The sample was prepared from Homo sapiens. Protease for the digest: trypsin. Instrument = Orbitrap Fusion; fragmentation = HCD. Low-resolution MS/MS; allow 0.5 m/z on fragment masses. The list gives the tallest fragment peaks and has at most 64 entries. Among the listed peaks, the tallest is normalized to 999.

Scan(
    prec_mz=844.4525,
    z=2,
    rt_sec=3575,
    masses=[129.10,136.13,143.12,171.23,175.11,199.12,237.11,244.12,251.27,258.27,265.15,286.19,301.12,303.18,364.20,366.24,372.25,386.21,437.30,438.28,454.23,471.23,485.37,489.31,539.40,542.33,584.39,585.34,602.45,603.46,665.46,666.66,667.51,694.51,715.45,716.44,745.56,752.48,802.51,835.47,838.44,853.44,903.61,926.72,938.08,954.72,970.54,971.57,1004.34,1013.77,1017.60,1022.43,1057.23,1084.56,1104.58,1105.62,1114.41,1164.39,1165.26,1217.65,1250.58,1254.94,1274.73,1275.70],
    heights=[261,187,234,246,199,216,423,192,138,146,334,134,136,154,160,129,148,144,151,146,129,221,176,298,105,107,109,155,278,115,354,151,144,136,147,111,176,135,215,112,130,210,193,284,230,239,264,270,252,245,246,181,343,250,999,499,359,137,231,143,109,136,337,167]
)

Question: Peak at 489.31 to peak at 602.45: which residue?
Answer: Peak-to-peak difference 113.14; matches leucine or isoleucine (L/I), residue mass 113.08.

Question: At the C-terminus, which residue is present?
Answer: L/I = leucine or isoleucine.

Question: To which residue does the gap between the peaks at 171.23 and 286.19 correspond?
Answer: Gap 114.96: aspartate (D), residue mass 115.03.

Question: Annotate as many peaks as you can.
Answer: a2 143.12, b2 171.23, a3 258.27, b3 286.19, a4 386.21, b5-NH3 454.23, b5 471.23, y4 489.31, b6 or y5-H2O 584.39, y5-NH3 585.34, y5 602.45, y5 isotope 603.46, y6 715.45, y7 802.51, parent-H2O 2+ 835.47, y8 903.61, y9 1017.60, y10 1104.58, y10 isotope 1105.62, y11 1217.65, y12 1274.73, y12 isotope 1275.70

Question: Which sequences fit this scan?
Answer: AVDQGISNTSLLNSRI (firm, 99%)

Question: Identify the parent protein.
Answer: Mitochondrial fission regulator 2 (MTFR2, Q6P444), residues 370 to 385.

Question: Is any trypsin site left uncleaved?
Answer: 1, on the C-terminal side of R15.